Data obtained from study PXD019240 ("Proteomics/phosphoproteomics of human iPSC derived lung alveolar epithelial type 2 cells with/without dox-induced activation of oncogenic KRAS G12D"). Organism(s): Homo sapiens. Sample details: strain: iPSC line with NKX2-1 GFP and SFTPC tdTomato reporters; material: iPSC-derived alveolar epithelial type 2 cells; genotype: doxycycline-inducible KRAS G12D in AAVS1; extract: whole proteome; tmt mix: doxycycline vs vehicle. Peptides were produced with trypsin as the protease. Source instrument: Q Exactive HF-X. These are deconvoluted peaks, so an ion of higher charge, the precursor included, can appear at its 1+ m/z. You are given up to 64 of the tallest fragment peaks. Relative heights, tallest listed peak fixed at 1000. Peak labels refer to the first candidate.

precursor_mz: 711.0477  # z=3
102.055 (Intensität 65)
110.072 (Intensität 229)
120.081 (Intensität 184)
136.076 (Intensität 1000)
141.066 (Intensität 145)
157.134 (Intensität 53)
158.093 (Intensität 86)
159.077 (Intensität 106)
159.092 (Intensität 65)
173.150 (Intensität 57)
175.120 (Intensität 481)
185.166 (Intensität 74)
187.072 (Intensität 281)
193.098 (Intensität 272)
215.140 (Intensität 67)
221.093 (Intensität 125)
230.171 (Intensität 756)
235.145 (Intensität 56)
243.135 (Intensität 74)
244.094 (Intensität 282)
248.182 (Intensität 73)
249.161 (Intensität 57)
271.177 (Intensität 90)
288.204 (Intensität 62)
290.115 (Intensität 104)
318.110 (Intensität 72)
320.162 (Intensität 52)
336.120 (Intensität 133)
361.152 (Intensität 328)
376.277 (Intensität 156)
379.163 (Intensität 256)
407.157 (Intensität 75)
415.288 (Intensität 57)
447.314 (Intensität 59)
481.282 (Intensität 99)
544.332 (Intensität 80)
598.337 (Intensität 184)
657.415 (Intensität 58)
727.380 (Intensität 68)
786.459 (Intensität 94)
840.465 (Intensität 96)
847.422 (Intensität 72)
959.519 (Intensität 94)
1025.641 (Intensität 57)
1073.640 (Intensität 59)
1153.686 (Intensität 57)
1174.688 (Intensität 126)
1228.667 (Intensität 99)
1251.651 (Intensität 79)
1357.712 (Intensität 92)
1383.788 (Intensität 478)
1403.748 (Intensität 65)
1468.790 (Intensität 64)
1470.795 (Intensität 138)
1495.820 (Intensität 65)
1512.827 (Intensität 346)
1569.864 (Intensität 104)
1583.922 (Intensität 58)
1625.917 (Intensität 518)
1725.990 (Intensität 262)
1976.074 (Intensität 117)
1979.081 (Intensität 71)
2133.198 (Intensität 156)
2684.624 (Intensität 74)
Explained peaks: imm. E (102.055) | imm. F (120.081) | imm. Y (136.076) | y1-NH3 (158.093) | a2 (159.077) | y1 (175.120) | b2 (187.072) | internal-GY-CO (193.098) | internal-LE-CO (215.140) | internal-GY (221.093) | cleaved tag (230.171) | internal-LE (243.135) | b3 (244.094) | y2-NH3 (271.177) | y2 (288.204) | internal-GYV (320.162) | internal-DGY (336.120) | a4 (379.163) | b4 (407.157) | internal-GK(+229.16) (415.288) | internal-EGK(+229.16) (544.332) | y4 (598.337) | internal-LEGK(+229.16) (657.415) | y5 (727.380) | y6 (840.465) | y9 (1383.788) | y10 (1512.827) | y11 (1625.917)
Candidates, best first: {"ADGYVLEGK(+229.16)ELEFYLR": 0.99}
Mods: a TMT 6/10/11-plex tag on K9
Formula: C96[13C]4H152N21[15N]O29
Theoretical neutral mass: 2130.1200 Da
Error: +0.6 ppm
Matched intensity: 64%
Bond coverage: 11 of 15
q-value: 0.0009
Source protein: Small ribosomal subunit protein eS8 (RPS8, P62241)
Residues: 185-200
Observed mass: 2130.121 Da
Order taken from the database: A1-D2, G8-E10, F13-Y14